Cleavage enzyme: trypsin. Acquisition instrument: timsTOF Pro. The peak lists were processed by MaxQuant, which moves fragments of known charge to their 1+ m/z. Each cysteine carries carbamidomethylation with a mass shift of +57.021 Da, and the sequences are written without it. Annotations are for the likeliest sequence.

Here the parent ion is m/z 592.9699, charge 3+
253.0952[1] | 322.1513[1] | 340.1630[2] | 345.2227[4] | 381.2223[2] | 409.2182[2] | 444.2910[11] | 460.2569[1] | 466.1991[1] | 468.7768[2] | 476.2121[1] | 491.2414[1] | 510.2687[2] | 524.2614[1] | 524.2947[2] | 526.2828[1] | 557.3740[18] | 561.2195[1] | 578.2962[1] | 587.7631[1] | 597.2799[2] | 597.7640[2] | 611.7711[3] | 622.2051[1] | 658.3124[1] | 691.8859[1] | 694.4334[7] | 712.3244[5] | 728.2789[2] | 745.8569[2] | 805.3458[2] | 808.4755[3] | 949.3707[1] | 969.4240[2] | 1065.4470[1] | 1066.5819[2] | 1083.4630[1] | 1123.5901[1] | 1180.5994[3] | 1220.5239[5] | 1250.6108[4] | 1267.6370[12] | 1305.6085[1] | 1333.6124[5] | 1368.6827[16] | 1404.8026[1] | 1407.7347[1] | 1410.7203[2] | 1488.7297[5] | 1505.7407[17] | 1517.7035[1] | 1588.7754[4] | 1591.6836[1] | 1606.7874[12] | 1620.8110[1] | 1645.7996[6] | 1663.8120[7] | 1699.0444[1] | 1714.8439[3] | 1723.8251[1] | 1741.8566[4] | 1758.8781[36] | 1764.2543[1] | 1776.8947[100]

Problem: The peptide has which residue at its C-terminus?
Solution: R, that is, arginine.

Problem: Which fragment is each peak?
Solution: 345.2227 -> y3; 444.2910 -> y4; 557.3740 -> y5; 694.4334 -> y6; 808.4755 -> y7; 1180.5994 -> y10; 1267.6370 -> y11; 1368.6827 -> y12; 1505.7407 -> y13; 1606.7874 -> y14; 1663.8120 -> y15; 409.2182 -> b4; 510.2687 -> b5; 712.3244 -> b7; 969.4240 -> b9; 1083.4630 -> b10; 1220.5239 -> b11; 1333.6124 -> b12; 460.2569 -> y8-NH3 2+; 1250.6108 -> y11-NH3; 1588.7754 -> y14-H2O; 1645.7996 -> y15-H2O; 476.2121 -> b9-H2O 2+; 1065.4470 -> b10-H2O; 381.2223 -> a4; 1305.6085 -> a12; 1776.8947 -> prec; 322.1513 -> int(THT-H2O); 340.1630 -> int(THT)

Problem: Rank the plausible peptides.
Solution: LGTHTSDEQNHLVVAR, confident

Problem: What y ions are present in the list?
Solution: y3, y4, y5, y6, y7, y10, y11, y12, y13, y14 and y15.

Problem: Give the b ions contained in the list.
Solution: b4, b5, b7, b9, b10, b11 and b12.